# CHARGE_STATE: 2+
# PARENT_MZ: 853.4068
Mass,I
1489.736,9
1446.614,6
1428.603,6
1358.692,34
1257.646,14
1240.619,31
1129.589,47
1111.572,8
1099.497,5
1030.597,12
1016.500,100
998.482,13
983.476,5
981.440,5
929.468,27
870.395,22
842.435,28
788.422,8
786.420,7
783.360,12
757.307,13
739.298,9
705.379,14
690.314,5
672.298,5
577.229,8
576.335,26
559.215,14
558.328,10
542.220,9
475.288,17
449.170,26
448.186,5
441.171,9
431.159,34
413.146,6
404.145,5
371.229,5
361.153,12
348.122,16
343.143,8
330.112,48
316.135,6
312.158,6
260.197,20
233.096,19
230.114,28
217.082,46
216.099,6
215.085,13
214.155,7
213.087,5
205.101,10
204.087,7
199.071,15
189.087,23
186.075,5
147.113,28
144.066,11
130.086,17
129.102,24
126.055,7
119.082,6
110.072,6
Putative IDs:
1. DTMTQISSHETSQLK (near certain)
Error: +0.1 ppm
Intensity explained: 82%
Bond coverage: 12 of 14
Measured neutral mass: 1704.799 Da
Stretches of unproven order: D1-T2, S12-Q13
Labelled peaks:
mz,ion
110.072,H immonium
129.102,y1-H2O
130.086,y1-NH3
147.113,y1
189.087,a2
199.071,b2-H2O
205.101,internal TM-CO
215.085,internal TM-H2O
216.099,internal SQ
217.082,b2
230.114,internal TQ
233.096,internal TM
260.197,y2
330.112,b3-H2O
343.143,internal MTQ-H2O
348.122,b3
361.153,internal MTQ
371.229,y3-NH3
431.159,b4-H2O
441.171,internal SSHE
449.170,b4
475.288,y4
558.328,y5-H2O
559.215,b5-H2O
576.335,y5
577.229,b5
672.298,b6-H2O
690.314,b6
705.379,y6
842.435,y7
929.468,y8
998.482,y9-H2O
1016.500,y9
1111.572,y10-H2O
1129.589,y10
1240.619,y11-NH3
1257.646,y11
1358.692,y12
1428.603,b13-H2O
1446.614,b13
1489.736,y13

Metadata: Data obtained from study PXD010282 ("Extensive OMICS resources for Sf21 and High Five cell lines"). Species in the dataset: Spodoptera frugiperda and Trichoplusia ni. Recorded for this sample: strain: Sf21; material: cells; extract: tryptic peptides, high pH reversed-phase prefractionated; method: MaxQuant Andromeda peak list, HCD FTMS. The digest was prepared with trypsin. Note that fragments of known charge are reported as if singly charged.